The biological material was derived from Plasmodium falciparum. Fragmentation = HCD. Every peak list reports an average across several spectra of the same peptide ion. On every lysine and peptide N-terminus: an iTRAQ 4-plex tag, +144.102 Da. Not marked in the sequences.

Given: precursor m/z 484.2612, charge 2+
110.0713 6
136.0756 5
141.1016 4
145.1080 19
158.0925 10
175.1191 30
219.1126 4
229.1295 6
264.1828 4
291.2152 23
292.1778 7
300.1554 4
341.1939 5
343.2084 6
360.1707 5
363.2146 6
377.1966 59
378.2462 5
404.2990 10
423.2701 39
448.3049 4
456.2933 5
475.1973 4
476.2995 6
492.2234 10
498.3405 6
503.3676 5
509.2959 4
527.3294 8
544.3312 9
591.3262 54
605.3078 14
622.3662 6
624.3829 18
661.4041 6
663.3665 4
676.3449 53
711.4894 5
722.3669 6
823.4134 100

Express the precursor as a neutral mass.
966.508 Da, which is the difference m/z − 1.00728 multiplied by 2.

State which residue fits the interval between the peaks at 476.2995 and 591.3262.
Observed 115.0267, residue mass 115.0269, matched to aspartate (D).

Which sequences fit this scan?
1) FALDMAR [99%]

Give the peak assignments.
cleaved tag at 145.1080 | y1-17 at 158.0925 | y1 at 175.1191 | y2-17 at 229.1295 | a1 at 264.1828 | b1 at 292.1778 | int. ALD at 300.1554 | y3-17 at 360.1707 | b2 at 363.2146 | y3 at 377.1966 | a3 at 448.3049 | y4-17 at 475.1973 | b3 at 476.2995 | y4 at 492.2234 | b4 at 591.3262 | y5 at 605.3078 | y6 at 676.3449 | b5 at 722.3669